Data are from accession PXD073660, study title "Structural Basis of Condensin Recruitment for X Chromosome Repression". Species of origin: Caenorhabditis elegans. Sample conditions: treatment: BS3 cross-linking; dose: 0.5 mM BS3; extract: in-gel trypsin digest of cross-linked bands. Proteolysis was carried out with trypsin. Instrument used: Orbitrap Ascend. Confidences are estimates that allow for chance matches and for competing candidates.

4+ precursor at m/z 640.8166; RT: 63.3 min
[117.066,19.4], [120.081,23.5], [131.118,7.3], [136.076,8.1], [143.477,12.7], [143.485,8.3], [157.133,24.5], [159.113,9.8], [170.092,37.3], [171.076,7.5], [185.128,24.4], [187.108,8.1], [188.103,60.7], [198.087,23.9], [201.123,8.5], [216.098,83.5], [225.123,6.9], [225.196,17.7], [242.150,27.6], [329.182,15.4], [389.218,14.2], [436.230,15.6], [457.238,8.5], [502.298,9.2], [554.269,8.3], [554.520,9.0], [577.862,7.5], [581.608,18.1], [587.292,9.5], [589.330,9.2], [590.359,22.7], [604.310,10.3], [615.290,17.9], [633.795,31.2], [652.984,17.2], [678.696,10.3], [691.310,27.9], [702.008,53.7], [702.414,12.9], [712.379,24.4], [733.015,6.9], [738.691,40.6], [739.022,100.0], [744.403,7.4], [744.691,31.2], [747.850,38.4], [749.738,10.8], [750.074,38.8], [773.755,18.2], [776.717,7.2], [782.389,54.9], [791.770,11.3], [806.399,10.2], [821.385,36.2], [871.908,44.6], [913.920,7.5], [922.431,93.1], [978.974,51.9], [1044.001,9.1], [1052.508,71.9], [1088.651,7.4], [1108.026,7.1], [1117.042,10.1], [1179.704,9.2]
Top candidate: (cam)-SAIQFLTTFLDNNRHGHDFNR - 0.60
Neutral mass: 2559.237 Da
Assignments:
- 922.431: y15(2+)
- 216.098: b2
- 1052.508: y17(2+)
- 188.103: a2
- 782.389: y19(3+)
- 702.008: y17(3+)
- 978.974: y16(2+)
- 871.908: y14(2+)
- 747.850: y12(2+)
- 821.385: y13(2+)
- 744.691: y18(3+)
- 633.795: y10(2+)
- 691.310: y11(2+)
- 242.150: internal-IQ
- 157.133: internal-AI-28
- 185.128: internal-AI
- 198.087: b2-18
- 120.081: F immonium
- 117.066: a1
- 581.608: y14(3+)
- 615.290: y15(3+)
- 652.984: y16(3+)
- 436.230: y3
- 329.182: b3
- 389.218: internal-IQF
- 604.310: b5
- 1044.001: y17-17(2+)
- 457.238: b4
- 913.920: y15-17(2+)
- 1108.026: y18-17(2+)